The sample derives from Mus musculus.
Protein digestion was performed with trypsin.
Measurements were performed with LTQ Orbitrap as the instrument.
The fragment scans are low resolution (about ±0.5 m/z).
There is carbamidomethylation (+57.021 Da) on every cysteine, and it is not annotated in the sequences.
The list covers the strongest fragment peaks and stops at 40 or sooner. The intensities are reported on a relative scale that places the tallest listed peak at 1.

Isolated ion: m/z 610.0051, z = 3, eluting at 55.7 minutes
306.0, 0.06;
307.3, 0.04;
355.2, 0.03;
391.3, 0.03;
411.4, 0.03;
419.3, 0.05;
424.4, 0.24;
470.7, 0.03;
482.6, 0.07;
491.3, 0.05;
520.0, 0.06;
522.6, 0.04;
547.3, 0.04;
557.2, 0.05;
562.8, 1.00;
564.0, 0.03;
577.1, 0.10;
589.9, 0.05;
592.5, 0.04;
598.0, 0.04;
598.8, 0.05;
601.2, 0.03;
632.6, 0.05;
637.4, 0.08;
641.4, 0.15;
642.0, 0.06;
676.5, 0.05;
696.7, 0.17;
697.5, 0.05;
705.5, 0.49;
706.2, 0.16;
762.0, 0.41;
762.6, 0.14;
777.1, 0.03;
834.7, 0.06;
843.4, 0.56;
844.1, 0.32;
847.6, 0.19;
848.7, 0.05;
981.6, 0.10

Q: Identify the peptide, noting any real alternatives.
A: {"AAYLQENGK[Label:13C(6)]PLDEVLR[Label:13C(6)]": "99%"}

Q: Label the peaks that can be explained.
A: b4 419.3, b8++ or y7++ 424.4, y9++ 520.0, y4 522.6, b5 547.3, y14+++ 562.8, y10++ 577.1, y5 637.4, y11++ 641.4, b6 676.5, y12-H2O++ 696.7, y12++ 705.5, y13++ 762.0, y14++ 843.4, y7 847.6, y7 iso1 848.7, b9 or y8 981.6

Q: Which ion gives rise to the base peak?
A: Ion: y14+++. m/z: 562.8. Corresponds to the last 14 residues (YLQENGKPLDEVLR), charge 3+.

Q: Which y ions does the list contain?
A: y4, y5, y7, y9, y10, y11, y12, y13 and y14.

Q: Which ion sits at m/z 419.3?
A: The ion observed at m/z 419.3 is b4. It represents the first 4 residues (AAYL), charge 1+.

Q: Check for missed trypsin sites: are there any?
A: Count: 0.